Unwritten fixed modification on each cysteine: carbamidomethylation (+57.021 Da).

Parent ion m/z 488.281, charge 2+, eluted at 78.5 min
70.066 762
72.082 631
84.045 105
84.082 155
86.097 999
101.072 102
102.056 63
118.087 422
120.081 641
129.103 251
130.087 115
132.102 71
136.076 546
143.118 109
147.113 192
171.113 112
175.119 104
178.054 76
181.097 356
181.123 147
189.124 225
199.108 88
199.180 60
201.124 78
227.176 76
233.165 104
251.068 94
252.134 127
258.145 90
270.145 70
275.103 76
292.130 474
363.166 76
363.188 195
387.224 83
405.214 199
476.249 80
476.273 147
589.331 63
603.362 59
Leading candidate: YQILAPTAV
Certainty: high, 98%
Modifications: none
Theoretical neutral mass: 974.5437 Da
Intensity explained: 66%
Neutral mass: 974.547 Da
Peptide ends: one end was not made by the enzyme
Order not fixed by the main ion series: Y1-Q2, L4-A5, P6-T7
Peak identities:
m/z 70.066: imm(P)
m/z 72.082: imm(V)
m/z 84.045: imm(Q-NH3)
m/z 86.097: imm(L/I)
m/z 101.072: imm(Q)
m/z 118.087: y1
m/z 136.076: imm(Y)
m/z 171.113: y2-H2O
m/z 181.097: internal PT-H2O
m/z 189.124: y2
m/z 199.108: internal PT
m/z 199.180: internal IL-CO
m/z 227.176: internal IL
m/z 252.134: internal APT-H2O
m/z 270.145: internal APT
m/z 275.103: b2-NH3
m/z 292.130: b2
m/z 387.224: y4
m/z 405.214: b3
m/z 589.331: b5

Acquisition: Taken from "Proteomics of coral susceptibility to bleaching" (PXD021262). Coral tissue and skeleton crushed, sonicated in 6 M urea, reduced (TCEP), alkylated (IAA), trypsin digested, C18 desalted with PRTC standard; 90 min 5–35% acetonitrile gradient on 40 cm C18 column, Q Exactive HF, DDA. Experimental condition: organism: Montipora capitata; material: coral tissue and skeletal matrix. Protease for the digest: trypsin. Fragment ions were generated by HCD.